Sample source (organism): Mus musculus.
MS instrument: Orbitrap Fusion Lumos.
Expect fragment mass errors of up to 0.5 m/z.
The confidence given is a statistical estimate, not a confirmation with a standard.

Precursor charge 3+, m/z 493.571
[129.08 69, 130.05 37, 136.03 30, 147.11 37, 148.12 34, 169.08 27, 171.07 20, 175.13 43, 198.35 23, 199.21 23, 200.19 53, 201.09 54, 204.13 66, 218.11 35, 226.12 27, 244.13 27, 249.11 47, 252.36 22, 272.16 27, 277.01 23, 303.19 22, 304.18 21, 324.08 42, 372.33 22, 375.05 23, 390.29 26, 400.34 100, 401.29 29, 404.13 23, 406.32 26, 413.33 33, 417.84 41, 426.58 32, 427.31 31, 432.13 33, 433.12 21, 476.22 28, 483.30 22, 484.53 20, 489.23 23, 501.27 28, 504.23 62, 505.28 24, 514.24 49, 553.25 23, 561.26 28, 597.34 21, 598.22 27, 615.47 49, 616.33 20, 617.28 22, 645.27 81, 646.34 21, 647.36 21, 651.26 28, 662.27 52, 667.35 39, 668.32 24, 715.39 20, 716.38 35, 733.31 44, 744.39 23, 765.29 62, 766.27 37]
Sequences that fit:
1. RS[Phospho]PTENVNTPVGK	likely, 80%
2. RSPT[Phospho]ENVNTPVGK	long shot, 15%
The doubt is over which residue is modified.
Source protein: MAP kinase-activating death domain protein (Madd, Q80U28); Protein positions: 1057-1069; Protein's organism: Mus musculus; Observed mass: 1477.691 Da
Annotation for the leading candidate: [(147.11, "y1"), (204.13, "y2"), (303.19, "y3"), (400.34, "y4"), (501.27, "y5"), (615.47, "y6"), (662.27, "y12++"), (324.08, "b2"), (651.26, "b5"), (765.29, "b6"), (483.30, "y5-H2O"), (597.34, "y6-H2O"), (226.12, "b2-H3PO4"), (404.13, "b3-NH3"), (504.23, "b4-H2O"), (553.25, "b5-H3PO4"), (129.08, "a1 or y1-H2O"), (401.29, "y4 M+1"), (505.28, "b4-H2O M+1"), (616.33, "y6 M+1"), (766.27, "b6 M+1")]